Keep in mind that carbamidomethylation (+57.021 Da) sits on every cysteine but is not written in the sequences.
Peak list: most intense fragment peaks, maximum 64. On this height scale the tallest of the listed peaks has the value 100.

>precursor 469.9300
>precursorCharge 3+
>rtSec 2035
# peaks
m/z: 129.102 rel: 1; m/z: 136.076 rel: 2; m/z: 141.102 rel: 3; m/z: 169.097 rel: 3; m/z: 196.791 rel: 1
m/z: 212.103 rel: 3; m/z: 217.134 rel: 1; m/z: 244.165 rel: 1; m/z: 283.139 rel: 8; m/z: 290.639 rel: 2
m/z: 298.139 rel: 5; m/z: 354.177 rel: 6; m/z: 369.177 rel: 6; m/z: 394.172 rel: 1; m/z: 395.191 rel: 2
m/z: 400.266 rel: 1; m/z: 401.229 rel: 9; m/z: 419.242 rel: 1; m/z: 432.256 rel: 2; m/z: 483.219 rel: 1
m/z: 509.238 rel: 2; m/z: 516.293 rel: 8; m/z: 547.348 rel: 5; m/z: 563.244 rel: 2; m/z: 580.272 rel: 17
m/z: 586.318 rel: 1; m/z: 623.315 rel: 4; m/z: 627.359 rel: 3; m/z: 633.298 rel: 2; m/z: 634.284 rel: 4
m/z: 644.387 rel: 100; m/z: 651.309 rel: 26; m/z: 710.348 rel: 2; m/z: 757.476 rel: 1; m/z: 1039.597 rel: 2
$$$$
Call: APAEPNAIPFRPK
Confidence: secure
Elemental formula: C65H102N18O17 | Calculated monoisotopic mass: 1406.7670 Da | Precursor mass error: +0.8 ppm | Matched intensity: 85% | Backbone bonds with an ion: 7 of 12 | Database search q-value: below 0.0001 | Precursor neutral mass: 1406.768 Da
Peak annotations: y1-H2O 129.102 | a2 141.102 | b2 169.097 | int. PN 212.103 | y2 244.165 | int. PNA 283.139 | int. PAE 298.139 | b4 369.177 | int. PAEP 395.191 | y3 400.266 | int. PFR 401.229 | int. PAEPN 509.238 | b6-NH3 563.244 | b6 580.272 | a7 623.315 | y5-NH3 627.359 | b7-H2O 633.298 | b7-NH3 634.284 | y5 644.387 | b7 651.309 | y6 757.476 | y9 1039.597

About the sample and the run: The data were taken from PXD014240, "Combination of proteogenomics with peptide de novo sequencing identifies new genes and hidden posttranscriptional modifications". In terms of species, the sample is from Sordaria macrospora. Sample details: strain: R19027 (wild type); genotype: wild type; genome: PRJNA391581; material: mycelium; time: 7 days; medium: BMM liquid medium; method: trypsin digestion, pH 8. The digestion used trypsin.